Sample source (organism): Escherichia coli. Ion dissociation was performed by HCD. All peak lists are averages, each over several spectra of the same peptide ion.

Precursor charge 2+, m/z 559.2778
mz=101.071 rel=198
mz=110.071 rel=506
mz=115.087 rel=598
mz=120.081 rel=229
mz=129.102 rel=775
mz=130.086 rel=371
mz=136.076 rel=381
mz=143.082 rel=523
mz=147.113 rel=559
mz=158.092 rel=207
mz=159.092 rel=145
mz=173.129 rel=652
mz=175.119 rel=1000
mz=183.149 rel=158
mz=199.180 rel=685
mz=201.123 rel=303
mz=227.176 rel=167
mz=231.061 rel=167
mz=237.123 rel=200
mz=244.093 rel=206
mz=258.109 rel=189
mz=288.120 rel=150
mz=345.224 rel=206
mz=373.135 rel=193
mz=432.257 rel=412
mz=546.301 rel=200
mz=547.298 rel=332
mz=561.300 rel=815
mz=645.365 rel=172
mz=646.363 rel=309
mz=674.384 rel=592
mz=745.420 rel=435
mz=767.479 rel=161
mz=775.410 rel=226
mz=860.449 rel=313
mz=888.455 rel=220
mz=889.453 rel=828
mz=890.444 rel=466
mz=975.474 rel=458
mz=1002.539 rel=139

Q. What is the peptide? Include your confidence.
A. AADDALSEAVR 0.99

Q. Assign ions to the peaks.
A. y1 at 175.12, y3 at 345.22, y5 at 561.30, y6 at 674.38, y7 at 745.42, y8 at 860.45, y9 at 975.47, b2 at 143.08, b3 at 258.11, b4 at 373.14, y1-NH3 at 158.09, a2 at 115.09, internal-SEA at 288.12